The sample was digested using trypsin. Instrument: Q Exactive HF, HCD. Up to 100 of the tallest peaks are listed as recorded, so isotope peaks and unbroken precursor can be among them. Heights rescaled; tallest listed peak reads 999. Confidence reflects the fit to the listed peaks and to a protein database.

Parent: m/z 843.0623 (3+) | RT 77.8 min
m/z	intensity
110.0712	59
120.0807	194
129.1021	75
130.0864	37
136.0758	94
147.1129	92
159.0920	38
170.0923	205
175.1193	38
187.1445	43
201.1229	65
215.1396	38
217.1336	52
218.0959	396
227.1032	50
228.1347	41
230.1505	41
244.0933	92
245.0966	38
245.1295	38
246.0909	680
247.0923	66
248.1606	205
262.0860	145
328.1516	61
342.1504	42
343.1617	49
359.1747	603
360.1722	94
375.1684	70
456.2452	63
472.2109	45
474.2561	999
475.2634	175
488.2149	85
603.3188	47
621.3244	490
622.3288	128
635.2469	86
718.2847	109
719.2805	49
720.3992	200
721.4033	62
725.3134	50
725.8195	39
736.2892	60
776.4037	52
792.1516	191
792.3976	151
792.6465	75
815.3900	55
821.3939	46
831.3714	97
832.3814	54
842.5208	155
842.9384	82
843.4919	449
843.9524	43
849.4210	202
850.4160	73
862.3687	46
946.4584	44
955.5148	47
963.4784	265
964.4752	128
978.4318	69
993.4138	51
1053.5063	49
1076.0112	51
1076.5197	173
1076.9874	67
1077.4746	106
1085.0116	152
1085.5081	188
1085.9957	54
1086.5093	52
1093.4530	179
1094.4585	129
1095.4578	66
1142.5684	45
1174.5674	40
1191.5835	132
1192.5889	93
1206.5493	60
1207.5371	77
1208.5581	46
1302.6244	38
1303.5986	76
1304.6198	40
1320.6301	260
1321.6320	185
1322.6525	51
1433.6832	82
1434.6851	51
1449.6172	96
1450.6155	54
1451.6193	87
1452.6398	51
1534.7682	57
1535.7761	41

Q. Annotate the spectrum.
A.
mz,ion
147.1129,y1
248.1606,y2
474.2561,y4
621.3244,y5
720.3992,y6
963.4784,y8
1191.5835,y10
1320.6301,y11
1534.7682,y13
1085.0116,y18++
246.0909,b2
359.1747,b3
993.4138,b8
1207.5371,b10
1451.6193,b12
129.1021,y1-H2O
130.0864,y1-NH3
230.1505,y2-H2O
360.1722,y3-NH3
456.2452,y4-H2O
603.3188,y5-H2O
946.4584,y8-NH3
1174.5674,y10-NH3
1302.6244,y11-H2O
1303.5986,y11-NH3
1076.0112,y18-H2O++
342.1504,b3-NH3
218.0959,a2
187.1445,internal-TI-CO
215.1396,internal-TI
227.1032,internal-PE
228.1347,internal-LN
244.0933,internal-DQ
245.1295,internal-MI
328.1516,internal-PET
343.1617,internal-DLN
488.2149,internal-PFDQ
635.2469,internal-PFDQM[Oxidation]
120.0807,F immonium
245.0966,internal-DQ isotope
247.0923,b2 isotope
475.2634,y4 isotope
622.3288,y5 isotope
721.4033,y6 isotope
964.4752,y8 isotope
1085.5081,y18++ isotope
1192.5889,y10 isotope
1321.6320,y11 isotope
1535.7761,y13 isotope

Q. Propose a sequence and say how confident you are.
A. NMIPFDQM[Oxidation]TIEDLNEVFPETK
Probability correct: 0.85
Also possible: NM[Oxidation]IPFDQMTIEDLNEVFPETK [0.10]
The fragments leave the site open.

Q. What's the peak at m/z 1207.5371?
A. m/z 1207.5371 represents b10, namely the first 10 residues (NMIPFDQMTI), charge 1+.